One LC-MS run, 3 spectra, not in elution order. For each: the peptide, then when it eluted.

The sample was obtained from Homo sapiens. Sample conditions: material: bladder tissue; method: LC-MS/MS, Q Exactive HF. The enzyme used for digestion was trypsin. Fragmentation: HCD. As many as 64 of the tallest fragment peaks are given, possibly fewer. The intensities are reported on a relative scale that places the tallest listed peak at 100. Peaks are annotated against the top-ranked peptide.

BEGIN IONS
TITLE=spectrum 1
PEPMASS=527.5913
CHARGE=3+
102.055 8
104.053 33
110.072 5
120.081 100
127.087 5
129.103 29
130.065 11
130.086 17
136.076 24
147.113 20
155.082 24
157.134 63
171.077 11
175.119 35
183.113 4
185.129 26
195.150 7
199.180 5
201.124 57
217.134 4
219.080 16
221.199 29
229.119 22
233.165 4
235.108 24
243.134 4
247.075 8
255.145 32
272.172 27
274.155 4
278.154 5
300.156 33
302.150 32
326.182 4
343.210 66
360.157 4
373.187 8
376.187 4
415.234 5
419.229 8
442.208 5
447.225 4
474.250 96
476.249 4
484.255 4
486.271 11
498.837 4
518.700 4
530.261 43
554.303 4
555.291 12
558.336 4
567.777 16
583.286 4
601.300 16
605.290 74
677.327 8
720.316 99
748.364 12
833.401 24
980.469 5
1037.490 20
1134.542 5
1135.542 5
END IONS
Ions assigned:
175.119: y1 +R
272.172: y2 +P
343.210: y3 +A
474.250: y4 +M
605.290: y5 +M
720.316: y6 +D
833.401: y7 +L
980.469: y8 +F
1037.490: y9 +G
1134.542: y10 +P
567.777: y10^2
185.129: b2 +AL
300.156: b3 +D
447.225: b4 +F
601.300: b6 +PG
748.364: b7 +F
255.145: y2-NH3
326.182: y3-NH3
583.286: b6-H2O
157.134: a2
419.229: a4
127.087: internal-PG-CO
155.082: internal-PG
201.124: internal-LD-CO
219.080: internal-DM-CO
229.119: internal-LD
247.075: internal-DM
302.150: internal-FPG
360.157: internal-DFP
376.187: internal-LDF
415.234: internal-PGFL
530.261: internal-PGFLD
104.053: immonium M
120.081: immonium F
1135.542: y10 iso1
Best match: ALDFPGFLDMMAPR
Est. probability: 99%
RT: 105.5 min

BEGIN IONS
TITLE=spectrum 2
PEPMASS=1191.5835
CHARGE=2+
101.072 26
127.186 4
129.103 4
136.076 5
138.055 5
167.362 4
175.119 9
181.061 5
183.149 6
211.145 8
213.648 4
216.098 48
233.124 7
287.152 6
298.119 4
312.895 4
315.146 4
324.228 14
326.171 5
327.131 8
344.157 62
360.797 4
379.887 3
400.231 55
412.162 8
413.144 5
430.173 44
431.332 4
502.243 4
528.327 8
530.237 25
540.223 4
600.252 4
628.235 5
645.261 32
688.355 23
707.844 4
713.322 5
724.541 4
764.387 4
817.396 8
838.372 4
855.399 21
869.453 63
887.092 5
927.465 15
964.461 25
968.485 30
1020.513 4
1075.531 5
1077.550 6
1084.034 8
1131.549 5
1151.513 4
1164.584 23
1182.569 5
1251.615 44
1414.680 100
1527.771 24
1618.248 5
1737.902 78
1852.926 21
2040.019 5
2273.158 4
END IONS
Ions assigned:
175.119: y1 +R
400.231: y3 +PQ
528.327: y4 +K
688.355: y5 +C[Carbamidomethyl]
817.396: y6 +E
964.461: y7 +F
1077.550: y8 +I
1164.584: y9 +S
1251.615: y10 +S
1414.680: y11 +Y
707.844: y11^2
1527.771: y12 +I
764.387: y12^2
1737.902: y14 +PL
869.453: y14^2
1852.926: y15 +D
1084.034: y17^2 +QW
216.098: b2 +SQ
344.157: b3 +Q
530.237: b4 +W
645.261: b5 +D
855.399: b7 +PL
968.485: b8 +I
1131.549: b9 +Y
1075.531: y17-NH3^2
327.131: b3-NH3
628.235: b5-NH3
838.372: b7-NH3
502.243: a4
1182.569: p-H2O^2
183.149: internal-PL-CO
211.145: internal-PL
287.152: internal-QW-CO
315.146: internal-QW
324.228: internal-PLI
326.171: internal-DPL
430.173: internal-QWD
101.072: immonium Q
136.076: immonium Y
Best match: SQQWDPLIYSSIFEC[Carbamidomethyl]KPQR
Est. probability: 99%
RT: 94.9 min

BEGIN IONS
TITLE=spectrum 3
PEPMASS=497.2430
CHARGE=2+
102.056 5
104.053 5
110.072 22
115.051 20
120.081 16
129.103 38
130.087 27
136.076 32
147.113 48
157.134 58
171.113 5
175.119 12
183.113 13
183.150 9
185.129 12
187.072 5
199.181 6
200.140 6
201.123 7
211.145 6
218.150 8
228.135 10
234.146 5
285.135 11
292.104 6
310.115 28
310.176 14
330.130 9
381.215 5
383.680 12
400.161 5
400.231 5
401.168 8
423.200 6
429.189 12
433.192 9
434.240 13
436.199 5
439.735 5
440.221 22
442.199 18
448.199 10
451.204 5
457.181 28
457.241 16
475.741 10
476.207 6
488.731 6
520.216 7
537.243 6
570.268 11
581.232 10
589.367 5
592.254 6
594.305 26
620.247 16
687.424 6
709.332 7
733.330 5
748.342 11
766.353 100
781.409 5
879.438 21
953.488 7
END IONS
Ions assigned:
147.113: y1 +K
310.176: y2 +Y
457.241: y3 +F
594.305: y4 +H
709.332: y5 +D
766.353: y6 +G
383.680: y6^2
879.438: y7 +I
440.221: y7^2
115.051: b1 +[Carbamyl]-A
228.135: b2 +I
537.243: b5 +GDH
129.103: y1-H2O
130.087: y1-NH3
748.342: y6-H2O
200.140: a2
488.731: p-NH3^2
171.113: internal-IG
285.135: internal-HF
310.115: internal-GDH
400.161: internal-DHF
423.200: internal-IGDH
448.199: internal-HFY
457.181: internal-GDHF
110.072: immonium H
120.081: immonium F
136.076: immonium Y
Best match: [Carbamyl]-AIGDHFYK
Est. probability: 99%
RT: 47.8 min